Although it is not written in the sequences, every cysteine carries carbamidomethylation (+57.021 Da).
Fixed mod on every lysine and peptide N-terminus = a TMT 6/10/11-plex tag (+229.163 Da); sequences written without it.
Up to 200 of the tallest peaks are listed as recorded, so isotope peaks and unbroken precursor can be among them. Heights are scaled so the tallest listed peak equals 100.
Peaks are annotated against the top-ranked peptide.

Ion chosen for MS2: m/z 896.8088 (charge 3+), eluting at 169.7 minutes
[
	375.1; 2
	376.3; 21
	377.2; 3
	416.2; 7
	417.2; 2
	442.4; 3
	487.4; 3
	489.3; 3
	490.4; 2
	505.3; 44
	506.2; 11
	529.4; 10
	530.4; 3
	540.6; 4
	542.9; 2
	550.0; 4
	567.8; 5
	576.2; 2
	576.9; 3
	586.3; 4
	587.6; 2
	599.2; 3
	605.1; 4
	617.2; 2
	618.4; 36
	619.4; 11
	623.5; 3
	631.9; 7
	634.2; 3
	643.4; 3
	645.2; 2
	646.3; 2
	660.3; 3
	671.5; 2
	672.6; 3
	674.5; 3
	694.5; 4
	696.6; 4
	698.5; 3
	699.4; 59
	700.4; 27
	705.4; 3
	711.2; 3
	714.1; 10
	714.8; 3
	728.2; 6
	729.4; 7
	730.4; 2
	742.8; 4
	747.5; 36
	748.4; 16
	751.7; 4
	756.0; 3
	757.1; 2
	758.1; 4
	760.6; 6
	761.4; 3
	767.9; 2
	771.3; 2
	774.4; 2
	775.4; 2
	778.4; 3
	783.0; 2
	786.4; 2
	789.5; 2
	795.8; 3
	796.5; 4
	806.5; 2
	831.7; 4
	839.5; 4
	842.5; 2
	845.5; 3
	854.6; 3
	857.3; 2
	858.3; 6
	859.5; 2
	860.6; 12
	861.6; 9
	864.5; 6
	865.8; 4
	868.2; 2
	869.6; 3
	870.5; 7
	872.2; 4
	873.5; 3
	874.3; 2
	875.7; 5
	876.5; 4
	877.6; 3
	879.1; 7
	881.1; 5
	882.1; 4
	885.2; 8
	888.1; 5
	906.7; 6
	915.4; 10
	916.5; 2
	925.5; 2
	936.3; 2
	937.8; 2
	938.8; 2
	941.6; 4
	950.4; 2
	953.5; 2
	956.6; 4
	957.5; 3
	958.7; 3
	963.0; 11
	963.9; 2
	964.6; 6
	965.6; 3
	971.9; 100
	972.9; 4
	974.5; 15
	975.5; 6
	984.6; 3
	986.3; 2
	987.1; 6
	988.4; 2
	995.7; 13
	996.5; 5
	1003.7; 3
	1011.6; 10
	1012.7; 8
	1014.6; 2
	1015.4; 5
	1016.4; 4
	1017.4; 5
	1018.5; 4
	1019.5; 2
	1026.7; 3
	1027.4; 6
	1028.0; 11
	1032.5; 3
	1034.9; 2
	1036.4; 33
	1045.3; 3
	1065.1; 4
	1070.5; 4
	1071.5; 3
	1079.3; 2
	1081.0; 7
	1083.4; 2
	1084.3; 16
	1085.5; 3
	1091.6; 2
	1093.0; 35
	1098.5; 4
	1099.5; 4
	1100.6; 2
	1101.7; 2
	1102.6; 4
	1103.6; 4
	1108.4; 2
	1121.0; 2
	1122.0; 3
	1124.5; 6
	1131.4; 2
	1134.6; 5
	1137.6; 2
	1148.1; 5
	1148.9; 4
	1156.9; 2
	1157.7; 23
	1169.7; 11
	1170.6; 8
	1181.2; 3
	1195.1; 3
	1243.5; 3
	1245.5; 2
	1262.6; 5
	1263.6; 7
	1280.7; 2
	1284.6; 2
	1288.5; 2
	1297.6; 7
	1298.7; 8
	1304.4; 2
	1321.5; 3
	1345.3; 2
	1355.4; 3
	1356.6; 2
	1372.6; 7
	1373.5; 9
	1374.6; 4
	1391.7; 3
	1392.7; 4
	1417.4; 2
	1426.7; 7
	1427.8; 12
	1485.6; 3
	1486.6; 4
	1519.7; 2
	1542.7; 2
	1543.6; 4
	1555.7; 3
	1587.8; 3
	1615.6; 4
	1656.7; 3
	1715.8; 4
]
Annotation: 376.3 -> y1, 505.3 -> y2, 618.4 -> y3, 747.5 -> y4, 860.6 -> y5, 974.5 -> y6, 1102.6 -> y7, 1262.6 -> y8, 1391.7 -> y9, 995.7 -> y15 2+, 416.2 -> b1, 529.4 -> b2, 586.3 -> b3, 699.4 -> b4, 796.5 -> b5, 1011.6 -> b7, 1169.7 -> b9, 1297.6 -> b10, 1426.7 -> b11, 714.1 -> b11 2+, 915.4 -> b14 2+, 971.9 -> b15 2+, 1036.4 -> b16 2+, 1093.0 -> b17 2+, 963.0 -> b15-H2O 2+ or b15-NH3 2+, 377.2 -> y1 13C, 417.2 -> b1 13C, 506.2 -> y2 13C, 530.4 -> b2 13C, 619.4 -> y3 13C, 700.4 -> b4 13C, 748.4 -> y4 13C, 975.5 -> y6 13C, 1012.7 -> b7 13C, 1170.6 -> b9 13C, 1392.7 -> y9 13C
Putative peptide: WIGLPTNSAQECQNLEIEK (99%)
Molecular formula: C112[13C]8H192N28[15N]2O37S; Species: Homo sapiens

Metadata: Source species: Homo sapiens. Recorded for this sample: run type: fraction series; strain: Jurkat; material: cells; health: T-cell acute lymphoblastic leukemia cell line; time: 4 hours; tmt channels: vehicle (DMSO) x3, ALV1 1 µM, ALV2 1 µM; fraction: 5. Proteolysis was carried out with trypsin. The peptide ions were fragmented by CID; the mass spectrometer was Orbitrap Fusion Lumos. The fragment scans are low resolution (about ±0.5 m/z).